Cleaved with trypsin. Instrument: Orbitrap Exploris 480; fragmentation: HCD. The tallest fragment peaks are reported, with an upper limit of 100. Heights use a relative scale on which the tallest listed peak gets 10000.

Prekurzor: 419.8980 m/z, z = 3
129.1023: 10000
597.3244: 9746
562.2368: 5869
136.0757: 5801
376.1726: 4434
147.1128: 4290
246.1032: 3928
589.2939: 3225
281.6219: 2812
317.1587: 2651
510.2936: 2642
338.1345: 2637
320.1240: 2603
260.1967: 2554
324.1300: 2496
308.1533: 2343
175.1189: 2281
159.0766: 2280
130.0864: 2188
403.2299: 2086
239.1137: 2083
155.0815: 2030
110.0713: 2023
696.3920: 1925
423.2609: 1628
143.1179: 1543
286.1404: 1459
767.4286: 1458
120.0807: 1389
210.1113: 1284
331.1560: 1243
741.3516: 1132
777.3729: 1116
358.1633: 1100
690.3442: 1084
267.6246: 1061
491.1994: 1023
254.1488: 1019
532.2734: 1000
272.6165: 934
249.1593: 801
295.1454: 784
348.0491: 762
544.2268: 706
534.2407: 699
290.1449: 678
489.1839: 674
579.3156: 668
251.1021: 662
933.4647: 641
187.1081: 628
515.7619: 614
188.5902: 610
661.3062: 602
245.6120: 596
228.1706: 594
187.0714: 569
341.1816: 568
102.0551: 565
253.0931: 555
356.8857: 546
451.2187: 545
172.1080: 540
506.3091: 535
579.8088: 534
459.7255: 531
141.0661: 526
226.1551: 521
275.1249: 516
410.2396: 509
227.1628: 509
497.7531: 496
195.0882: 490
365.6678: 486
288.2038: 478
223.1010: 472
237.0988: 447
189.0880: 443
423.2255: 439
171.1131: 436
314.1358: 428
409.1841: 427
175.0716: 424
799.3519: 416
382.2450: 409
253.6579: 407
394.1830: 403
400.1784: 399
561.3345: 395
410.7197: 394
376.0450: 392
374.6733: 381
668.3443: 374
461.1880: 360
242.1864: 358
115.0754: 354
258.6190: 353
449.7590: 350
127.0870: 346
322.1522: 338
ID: VKPGVSTGELDR
Confidence in the match: 90%
Mods: none; Monoisotopic mass: 1256.6725 Da; Mass error: -0.2 ppm; Matched intensity: 11%; Backbone bonds with an ion: 11 of 11; Measured neutral mass: 1256.672 Da; Order taken from the database: none
Fragment annotation: 102.0551 is imm E, 175.1189 is y1, 228.1706 is b2, 290.1449 is y2, 382.2450 is b4, 403.2299 is y3, 515.7619 is y10++, 532.2734 is y4, 579.8088 is y11++, 589.2939 is y5, 690.3442 is y6, 777.3729 is y7, 933.4647 is y9